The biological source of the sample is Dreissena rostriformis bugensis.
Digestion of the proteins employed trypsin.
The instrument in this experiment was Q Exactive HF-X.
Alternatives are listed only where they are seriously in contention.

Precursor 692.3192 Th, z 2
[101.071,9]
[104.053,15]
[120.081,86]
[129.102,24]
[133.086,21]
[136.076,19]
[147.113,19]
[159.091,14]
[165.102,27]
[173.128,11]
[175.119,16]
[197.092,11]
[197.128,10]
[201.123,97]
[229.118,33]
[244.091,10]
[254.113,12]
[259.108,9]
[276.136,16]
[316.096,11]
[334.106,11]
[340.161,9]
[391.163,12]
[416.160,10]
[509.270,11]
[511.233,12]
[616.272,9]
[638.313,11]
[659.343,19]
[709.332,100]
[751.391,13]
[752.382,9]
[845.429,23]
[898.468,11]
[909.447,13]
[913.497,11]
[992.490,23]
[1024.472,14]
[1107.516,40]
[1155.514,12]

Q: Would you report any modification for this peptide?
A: Yes, specifically carbamidomethylation on C10.

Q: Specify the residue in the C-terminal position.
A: K (lysine).

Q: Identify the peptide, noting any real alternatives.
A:
1. DIMDSLPTGC[+57.0215]FK 0.99

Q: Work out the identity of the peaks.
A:
immonium M	104.053
immonium F	120.081
y1-H2O	129.102
y1	147.113
a2	201.123
b2	229.118
int. MDS-H2O	316.096
int. MDS	334.106
int. PTGC[+57.0215]	416.160
y4	511.233
y6	709.332
y8	909.447
y9	1024.472
y10	1155.514